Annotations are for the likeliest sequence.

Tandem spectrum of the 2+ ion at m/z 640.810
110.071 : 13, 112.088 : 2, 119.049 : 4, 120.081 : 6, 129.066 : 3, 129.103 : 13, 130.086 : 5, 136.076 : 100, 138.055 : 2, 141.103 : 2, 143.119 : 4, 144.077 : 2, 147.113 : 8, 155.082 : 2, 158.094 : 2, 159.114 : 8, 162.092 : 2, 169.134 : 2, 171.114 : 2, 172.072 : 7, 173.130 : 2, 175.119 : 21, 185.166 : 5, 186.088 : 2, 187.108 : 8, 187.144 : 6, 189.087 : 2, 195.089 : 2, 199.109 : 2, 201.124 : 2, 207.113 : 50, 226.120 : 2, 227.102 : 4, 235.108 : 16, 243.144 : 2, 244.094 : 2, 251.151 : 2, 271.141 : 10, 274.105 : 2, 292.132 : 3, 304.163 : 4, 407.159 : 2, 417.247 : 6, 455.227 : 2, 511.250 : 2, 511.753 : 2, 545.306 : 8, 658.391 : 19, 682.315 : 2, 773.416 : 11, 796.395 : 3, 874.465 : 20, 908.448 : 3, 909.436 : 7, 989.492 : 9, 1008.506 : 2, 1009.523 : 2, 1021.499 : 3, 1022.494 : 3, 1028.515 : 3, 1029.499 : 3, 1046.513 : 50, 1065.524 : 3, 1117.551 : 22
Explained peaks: 175.119 -> y1 +R, 304.163 -> y2 +E, 417.247 -> y3 +L, 545.306 -> y4 +Q, 658.391 -> y5 +L, 773.416 -> y6 +D, 874.465 -> y7 +T, 989.492 -> y8 +D, 1046.513 -> y9 +G, 1117.551 -> y10 +A, 235.108 -> b2 +YA, 292.132 -> b3 +G, 407.159 -> b4 +D, 158.094 -> y1-NH3, 207.113 -> a2, 129.066 -> internal-AG, 244.094 -> internal-AGD, 274.105 -> internal-GDT, 112.088 -> imm. R-NH3, 136.076 -> imm. Y
Proposed peptides: {"YAGDTDLQLER": "confident, 99%"}
Modified residues: none
Calculated monoisotopic mass: 1279.6044 Da
Share of listed intensity explained: 67%
Backbone bonds with an ion: 10 of 10

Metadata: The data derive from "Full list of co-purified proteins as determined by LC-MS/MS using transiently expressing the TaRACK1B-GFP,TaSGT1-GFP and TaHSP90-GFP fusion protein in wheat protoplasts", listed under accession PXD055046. The sample was taken from Triticum aestivum. Sample details: material: protoplasts; genotype: transient expression of TaSGT1-GFP; treatment: bait TaSGT1-GFP; time: 16 h after transfection; extract: immunoprecipitation eluate. The digesting enzyme was trypsin. Method used for fragmentation: HCD.